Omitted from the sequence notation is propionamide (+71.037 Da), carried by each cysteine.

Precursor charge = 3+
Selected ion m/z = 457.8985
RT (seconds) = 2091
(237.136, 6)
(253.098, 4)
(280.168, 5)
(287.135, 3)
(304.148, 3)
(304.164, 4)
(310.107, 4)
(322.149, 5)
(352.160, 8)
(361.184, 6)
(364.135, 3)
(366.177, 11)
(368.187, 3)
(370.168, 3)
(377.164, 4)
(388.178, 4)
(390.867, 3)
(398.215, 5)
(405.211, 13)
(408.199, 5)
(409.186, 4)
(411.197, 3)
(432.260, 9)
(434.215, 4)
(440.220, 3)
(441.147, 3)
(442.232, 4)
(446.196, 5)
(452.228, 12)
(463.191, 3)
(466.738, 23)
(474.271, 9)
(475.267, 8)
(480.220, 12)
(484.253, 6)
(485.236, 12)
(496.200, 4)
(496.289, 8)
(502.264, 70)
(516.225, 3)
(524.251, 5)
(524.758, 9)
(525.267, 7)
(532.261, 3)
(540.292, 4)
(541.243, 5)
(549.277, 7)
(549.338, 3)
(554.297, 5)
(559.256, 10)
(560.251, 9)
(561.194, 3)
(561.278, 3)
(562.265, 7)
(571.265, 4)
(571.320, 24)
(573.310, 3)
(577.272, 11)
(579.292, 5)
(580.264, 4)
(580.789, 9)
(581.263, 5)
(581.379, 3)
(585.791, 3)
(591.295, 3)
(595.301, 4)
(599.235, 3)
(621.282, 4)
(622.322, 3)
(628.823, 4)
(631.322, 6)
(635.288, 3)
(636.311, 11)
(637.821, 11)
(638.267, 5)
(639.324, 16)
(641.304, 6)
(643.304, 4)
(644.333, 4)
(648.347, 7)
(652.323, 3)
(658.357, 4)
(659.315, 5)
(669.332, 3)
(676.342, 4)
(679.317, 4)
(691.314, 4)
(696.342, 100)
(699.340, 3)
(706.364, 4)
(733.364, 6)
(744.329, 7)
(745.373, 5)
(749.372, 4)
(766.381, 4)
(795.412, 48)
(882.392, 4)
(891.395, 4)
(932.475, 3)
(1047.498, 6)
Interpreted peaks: 304.16 [y2]; 405.21 [y3]; 502.26 [y4]; 639.32 [y5]; 696.34 [y6]; 795.41 [y7]; 398.22 [y7^2]; 932.48 [y8]; 466.74 [y8^2]; 1047.50 [y9]; 524.25 [y9^2]; 580.79 [y10^2]; 637.82 [y11^2]; 440.22 [b4]; 577.27 [b5]; 676.34 [b6]; 733.36 [b7]; 287.14 [y2-NH3]; 388.18 [y3-NH3]; 484.25 [y4-H2O]; 485.24 [y4-NH3]; 679.32 [y6-NH3]; 559.26 [b5-H2O]; 560.25 [b5-NH3]; 659.32 [b6-NH3]; 549.28 [a5]; 648.35 [a6]; 452.23 [precursor-NH3^3]; 237.14 [internal HV]; 352.16 [internal DHV]; 366.18 [internal LDH]; 409.19 [internal DHVG]; 480.22 [internal NLDH]
Match: PNLDHVGHPTER - 99%
Mods: none; Taxon: Homo sapiens; Neutral mass: 1370.674 Da; Specificity: one end was not made by the enzyme; Order not fixed by the main ion series: E11-R12

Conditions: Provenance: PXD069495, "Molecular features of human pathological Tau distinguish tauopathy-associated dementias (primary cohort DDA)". The origin of the sample is Homo sapiens. Sample conditions: material: cerebral cortex; clinical group: chronic traumatic encephalopathy; extract: sarkosyl-insoluble fraction. enzyme=trypsin. Data were collected on timsTOF Pro.